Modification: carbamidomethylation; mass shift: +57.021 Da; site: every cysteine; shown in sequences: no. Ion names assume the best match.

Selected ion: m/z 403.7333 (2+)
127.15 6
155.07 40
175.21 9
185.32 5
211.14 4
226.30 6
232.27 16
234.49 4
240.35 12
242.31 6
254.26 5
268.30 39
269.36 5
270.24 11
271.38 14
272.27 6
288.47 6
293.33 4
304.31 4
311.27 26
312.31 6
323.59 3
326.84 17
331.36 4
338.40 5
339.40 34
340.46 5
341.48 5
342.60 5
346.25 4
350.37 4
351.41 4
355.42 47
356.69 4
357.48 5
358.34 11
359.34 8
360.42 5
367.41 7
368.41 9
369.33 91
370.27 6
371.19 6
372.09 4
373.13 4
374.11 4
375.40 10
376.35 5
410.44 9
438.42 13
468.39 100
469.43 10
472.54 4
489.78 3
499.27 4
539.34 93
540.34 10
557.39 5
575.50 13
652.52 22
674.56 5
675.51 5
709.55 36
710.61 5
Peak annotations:
- 175.21: y1 +R
- 232.27: y2 +G
- 369.33: y3 +H
- 468.39: y4 +V
- 539.34: y5 +A
- 270.24: y5²⁺
- 652.52: y6 +L
- 326.84: y6²⁺
- 709.55: y7 +G
- 355.42: y7²⁺
- 155.07: b2 +PG
- 268.30: b3 +L
- 339.40: b4 +A
- 438.42: b5 +V
- 575.50: b6 +H
- 557.39: b6-H2O
- 127.15: a2
- 240.35: a3
- 410.44: a5
- 370.27: y3 iso1
- 469.43: y4 iso1
- 540.34: y5 iso1
- 710.61: y7 iso1
ID: PGLAVHGR - 0.99
Mods: none; Formula: C35H59N13O9; Intensity explained: 73%; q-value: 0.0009; Observed mass: 805.452 Da; Termini: one end was not made by the enzyme

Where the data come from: The biological source of the sample is Drosophila melanogaster. Conditions of this sample: strain: S2; material: cells, immunoprecipitated gel band. The sample was digested using trypsin. Instrument used: LTQ Orbitrap Elite. Fragmentation used: CID. Low-resolution MS/MS; allow 0.5 m/z on fragment masses.